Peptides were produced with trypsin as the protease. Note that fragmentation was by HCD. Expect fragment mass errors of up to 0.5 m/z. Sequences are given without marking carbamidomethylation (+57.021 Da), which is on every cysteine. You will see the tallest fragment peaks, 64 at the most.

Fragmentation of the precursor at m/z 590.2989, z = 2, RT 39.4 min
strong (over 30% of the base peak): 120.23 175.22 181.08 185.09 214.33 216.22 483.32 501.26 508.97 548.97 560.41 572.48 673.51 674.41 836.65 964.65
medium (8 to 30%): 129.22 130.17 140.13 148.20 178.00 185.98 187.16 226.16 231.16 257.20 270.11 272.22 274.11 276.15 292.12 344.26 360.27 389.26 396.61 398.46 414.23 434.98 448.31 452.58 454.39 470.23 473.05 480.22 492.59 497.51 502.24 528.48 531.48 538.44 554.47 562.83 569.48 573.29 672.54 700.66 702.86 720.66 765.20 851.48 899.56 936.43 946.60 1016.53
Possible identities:
1. SQQYLTHFR (confidence 0.98)
PTMs: none; Chemical formula: C53H78N16O15; Calculated monoisotopic mass: 1178.5833 Da; Precursor error: -0.0 ppm; Bond coverage: 5 of 8; Protein's organism: Deinococcus radiodurans; Precursor neutral mass: 1178.583 Da; Residues whose order the peaks leave open: S1-Q2, T6-F8
Peak assignments:
mz,ion
120.23,immonium F
175.22,y1
216.22,b2
344.26,b3
560.41,y4
673.51,y5
836.65,y6
946.60,y7-H2O
964.65,y7